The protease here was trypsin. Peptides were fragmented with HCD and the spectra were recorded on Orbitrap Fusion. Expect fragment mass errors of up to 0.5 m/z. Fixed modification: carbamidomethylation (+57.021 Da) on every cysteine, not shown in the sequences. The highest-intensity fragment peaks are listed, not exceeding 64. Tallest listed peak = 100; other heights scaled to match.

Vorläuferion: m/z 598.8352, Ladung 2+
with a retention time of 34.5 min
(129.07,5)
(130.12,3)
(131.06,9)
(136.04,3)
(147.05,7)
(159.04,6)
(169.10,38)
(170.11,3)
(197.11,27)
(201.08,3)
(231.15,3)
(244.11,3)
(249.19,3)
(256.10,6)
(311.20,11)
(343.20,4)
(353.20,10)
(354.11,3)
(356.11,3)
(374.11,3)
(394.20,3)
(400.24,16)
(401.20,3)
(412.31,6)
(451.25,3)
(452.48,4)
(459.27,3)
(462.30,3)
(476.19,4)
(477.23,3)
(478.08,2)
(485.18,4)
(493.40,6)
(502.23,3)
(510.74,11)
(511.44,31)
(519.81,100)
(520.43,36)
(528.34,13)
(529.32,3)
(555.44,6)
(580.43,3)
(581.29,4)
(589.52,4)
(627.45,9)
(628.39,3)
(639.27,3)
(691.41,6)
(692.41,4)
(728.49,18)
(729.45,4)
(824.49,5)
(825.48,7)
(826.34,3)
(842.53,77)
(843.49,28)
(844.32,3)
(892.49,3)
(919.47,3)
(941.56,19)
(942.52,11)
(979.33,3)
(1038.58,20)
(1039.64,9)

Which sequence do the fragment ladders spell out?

The precursor appears at m/z 598.8352 with charge 2+; its neutral mass is 1195.656 Da.

y series, read from the C-terminus, beginning at water plus a proton (19.018):
y1 147.05: +128.03 = K/Q
y3 343.20: +196.15 = possibly P + V (order not shown)
y4 400.24: +57.04 = G
y5 528.34: +128.10 = K/Q
y6 627.45: +99.11 = V
y7 728.49: +101.04 = T
y8 842.53: +114.04 = N
y9 941.56: +99.03 = V
y10 1038.58: +97.02 = P
From the final y ion to the full peptide (MH+): 158.08 = possibly A + S, or G + T (order not shown)

b-ion series, N-terminus onward, starting at 1.007 (a proton):
b2 159.04: +158.03 = possibly A + S, or G + T (order not shown)
b3 256.10: +97.06 = P

What the steps support is {158.03}PVNTV(K/Q)G{196.15}(K/Q); they leave the rest open.

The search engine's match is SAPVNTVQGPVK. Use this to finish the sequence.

SA weighs 158.069, for the gap of 158.03.
PV weighs 196.121, for the gap of 196.15.
Whole peptide: calculated 1195.656 Da, measured 1195.656.

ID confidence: 99%
Peak assignments: y1 147.05, y3 343.20, y4 400.24, y5 528.34, y6 627.45, y7 728.49, y8 842.53, y9 941.56, y10 1038.58, y10++ 519.81, y11++ 555.44, b2 159.04, b3 256.10, y1-H2O 129.07, y8-H2O 824.49, y8-NH3 825.48, y10-H2O++ 510.74, b5-H2O 451.25, a2 131.06, y4 isotope 401.20, y5 isotope 529.32, y6 isotope 628.39, y7 isotope 729.45, y8-NH3 isotope 826.34, y8 isotope 843.49, y9 isotope 942.52, y10 isotope 1039.64